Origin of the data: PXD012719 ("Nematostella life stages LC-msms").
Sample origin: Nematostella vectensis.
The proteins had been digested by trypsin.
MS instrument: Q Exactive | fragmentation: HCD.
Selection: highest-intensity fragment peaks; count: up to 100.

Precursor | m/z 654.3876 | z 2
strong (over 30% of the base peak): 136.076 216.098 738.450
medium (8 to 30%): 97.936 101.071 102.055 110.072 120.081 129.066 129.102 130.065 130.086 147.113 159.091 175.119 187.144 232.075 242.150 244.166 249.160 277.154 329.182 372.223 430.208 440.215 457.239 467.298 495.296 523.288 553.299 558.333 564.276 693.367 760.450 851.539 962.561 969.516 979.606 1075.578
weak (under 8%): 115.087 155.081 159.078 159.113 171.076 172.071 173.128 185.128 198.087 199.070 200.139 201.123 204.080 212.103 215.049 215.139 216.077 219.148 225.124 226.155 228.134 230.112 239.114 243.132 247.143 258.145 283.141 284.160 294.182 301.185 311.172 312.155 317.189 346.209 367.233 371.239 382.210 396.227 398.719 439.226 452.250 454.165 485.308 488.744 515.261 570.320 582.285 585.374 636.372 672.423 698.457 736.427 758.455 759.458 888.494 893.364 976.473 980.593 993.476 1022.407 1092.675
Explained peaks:
ion	m/z
y1	147.11
y2	244.17
y4	372.22
y5	485.31
y8	738.45
y9	851.54
y10	979.61
y11	1092.68
b2	216.10
b3	329.18
b4	457.24
b5	570.32
y1-H2O	129.10
y1-NH3	130.09
y2-H2O	226.16
y10-NH3	962.56
b2-H2O	198.09
b2-NH3	199.07
b3-H2O	311.17
b3-NH3	312.16
b4-H2O	439.23
b4-NH3	440.22
b5-NH3	553.30
a3	301.19
int LGA	242.15
int LPGV	367.23
int QLPG	396.23
int PGVLGA	495.30
imm(Q)	101.07
Proposed peptides:
1. TNIQLPGVLGAPK, high
Molecular formula: C59H102N16O17
Bond coverage: 8 of 12
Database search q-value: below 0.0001
Source protein: Nuclear pore complex protein Nup205 (NEMVEDRAFT_v1g137206, A7SXW2)
Position in protein: 1012-1024
Precursor neutral mass: 1306.761 Da